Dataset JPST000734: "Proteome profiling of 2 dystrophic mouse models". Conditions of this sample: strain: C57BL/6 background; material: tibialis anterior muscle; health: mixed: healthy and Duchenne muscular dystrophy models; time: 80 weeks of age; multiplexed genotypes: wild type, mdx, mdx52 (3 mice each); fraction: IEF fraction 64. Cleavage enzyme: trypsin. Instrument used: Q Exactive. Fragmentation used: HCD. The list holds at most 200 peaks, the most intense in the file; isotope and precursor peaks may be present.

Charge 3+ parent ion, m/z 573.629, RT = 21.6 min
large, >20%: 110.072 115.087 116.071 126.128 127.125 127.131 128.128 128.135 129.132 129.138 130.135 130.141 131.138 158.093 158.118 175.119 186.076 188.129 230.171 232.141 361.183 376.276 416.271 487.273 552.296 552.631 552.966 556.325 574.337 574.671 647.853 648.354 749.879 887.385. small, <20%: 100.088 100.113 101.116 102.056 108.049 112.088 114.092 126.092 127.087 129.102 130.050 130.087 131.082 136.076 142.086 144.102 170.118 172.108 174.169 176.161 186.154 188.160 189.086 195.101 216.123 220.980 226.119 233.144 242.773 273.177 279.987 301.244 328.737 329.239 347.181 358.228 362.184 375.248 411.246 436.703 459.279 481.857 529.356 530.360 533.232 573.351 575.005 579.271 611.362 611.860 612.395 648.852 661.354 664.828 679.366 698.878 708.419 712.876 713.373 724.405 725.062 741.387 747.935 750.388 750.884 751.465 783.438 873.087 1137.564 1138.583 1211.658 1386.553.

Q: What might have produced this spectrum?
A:
1) (+229.16)-VSLM(+15.99)RPQEGDEGR, probability 0.99

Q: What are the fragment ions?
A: 175.12 [y1], 232.14 [y2], 361.18 [y3], 533.23 [y5], 887.39 [y8], 329.24 [b1], 416.27 [b2], 529.36 [b3], 158.09 [y1-NH3], 612.40 [b4-CH4SO], 301.24 [a1], 552.30 [prec-CH4SO+++], 102.06 [imm E], 112.09 [imm R-NH3], 230.17 [intact tag], 126.13 [tag reporter], 127.13 [tag reporter], 127.13 [tag reporter], 128.13 [tag reporter], 128.14 [tag reporter], 129.13 [tag reporter], 129.14 [tag reporter], 130.14 [tag reporter], 130.14 [tag reporter], 131.14 [tag reporter], 233.14 [y2 M+1], 362.18 [y3 M+1], 530.36 [b3 M+1], 552.63 [prec-CH4SO+++ M+1], 552.97 [prec-CH4SO+++ M+2]